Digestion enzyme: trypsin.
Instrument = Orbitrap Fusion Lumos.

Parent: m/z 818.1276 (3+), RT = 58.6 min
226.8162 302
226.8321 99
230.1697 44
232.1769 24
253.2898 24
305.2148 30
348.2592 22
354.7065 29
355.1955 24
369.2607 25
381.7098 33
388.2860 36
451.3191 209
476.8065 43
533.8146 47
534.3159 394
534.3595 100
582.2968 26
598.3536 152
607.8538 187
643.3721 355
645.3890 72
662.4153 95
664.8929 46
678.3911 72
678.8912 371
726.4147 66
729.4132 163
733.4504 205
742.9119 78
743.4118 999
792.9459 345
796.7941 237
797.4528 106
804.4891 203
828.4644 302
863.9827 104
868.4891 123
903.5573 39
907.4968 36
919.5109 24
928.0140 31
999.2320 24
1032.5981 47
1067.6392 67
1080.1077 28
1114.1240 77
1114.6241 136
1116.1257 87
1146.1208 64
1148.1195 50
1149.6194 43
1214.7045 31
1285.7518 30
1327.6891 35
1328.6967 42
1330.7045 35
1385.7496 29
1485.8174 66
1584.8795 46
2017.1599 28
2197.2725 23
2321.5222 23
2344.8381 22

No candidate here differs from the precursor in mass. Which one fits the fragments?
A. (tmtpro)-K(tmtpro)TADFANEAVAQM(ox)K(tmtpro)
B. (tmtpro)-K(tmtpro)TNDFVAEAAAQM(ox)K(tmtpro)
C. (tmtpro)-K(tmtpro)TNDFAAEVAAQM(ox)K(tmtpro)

C; (tmtpro)-K(tmtpro)TNDFAAEVAAQM(ox)K(tmtpro). Matched b and y ions by option: 11 for A, 17 for B and 21 for C.

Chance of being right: 99%
Assignments:
cleaved tag	305.21
y3-NH3²⁺	355.20
b1²⁺	369.26
y1	451.32
b3²⁺	476.81
b4²⁺	534.32
y2-CH4SO	534.36
y2	598.35
b5²⁺	607.85
b6²⁺	643.37
y3-CH4SO	662.42
b7²⁺	678.89
y3	726.41
y4-CH4SO	733.45
b8²⁺	743.41
b9²⁺	792.95
precursor-CH4SO³⁺	796.79
y4	797.45
y5-CH4SO	804.49
b10²⁺	828.46
b11²⁺	863.98
y5	868.49
y6-CH4SO	903.56
b12²⁺	928.01
y7-CH4SO	1032.60
b4	1067.64
y8-H2O	1149.62
b5	1214.70
y10	1385.75
b8	1485.82
b9	1584.88